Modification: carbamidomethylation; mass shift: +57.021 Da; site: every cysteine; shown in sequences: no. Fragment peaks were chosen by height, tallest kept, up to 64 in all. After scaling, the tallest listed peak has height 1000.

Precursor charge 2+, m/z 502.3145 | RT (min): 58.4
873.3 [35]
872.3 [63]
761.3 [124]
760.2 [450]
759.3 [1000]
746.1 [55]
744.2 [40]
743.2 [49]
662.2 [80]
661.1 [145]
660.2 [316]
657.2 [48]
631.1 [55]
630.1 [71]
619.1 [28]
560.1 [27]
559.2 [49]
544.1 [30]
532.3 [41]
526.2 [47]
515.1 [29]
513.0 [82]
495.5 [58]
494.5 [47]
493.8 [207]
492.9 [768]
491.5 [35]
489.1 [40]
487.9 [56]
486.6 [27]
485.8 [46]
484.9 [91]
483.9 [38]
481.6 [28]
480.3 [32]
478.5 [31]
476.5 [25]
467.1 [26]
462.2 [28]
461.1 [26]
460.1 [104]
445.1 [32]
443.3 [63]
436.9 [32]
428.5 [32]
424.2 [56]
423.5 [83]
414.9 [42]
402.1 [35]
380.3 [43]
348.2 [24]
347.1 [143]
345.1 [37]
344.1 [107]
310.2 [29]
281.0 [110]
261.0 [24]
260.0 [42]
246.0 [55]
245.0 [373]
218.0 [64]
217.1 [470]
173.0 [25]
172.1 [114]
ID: MIVTVLSLK
Estimated probability: 0.99
Modified residues: none | Elemental formula: C46H86N10O12S | Theoretical neutral mass: 1002.6147 Da | Intensity explained: 63% | Bonds covered: 6 of 8 | Measured neutral mass: 1002.614 Da | Order not shown by the fragments: M1-I2, L8-K9
Fragment annotation: 759.3 is y7+ | 492.9 is parent-H2O++ | 217.1 is a2+ | 760.2 is y7+ isotope | 245.0 is b2+ | 660.2 is y6+ | 661.1 is y6+ isotope | 347.1 is y3+ | 344.1 is b3+ | 460.1 is y4+ | 559.2 is y5+ | 657.2 is b6+ | 526.2 is b5-H2O+ | 260.0 is y2+ | 445.1 is b4+ | 544.1 is b5+ | 461.1 is y4+ isotope

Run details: The digestion used trypsin. MS2 fragmentation method: CID. Expect fragment mass errors of up to 0.5 m/z.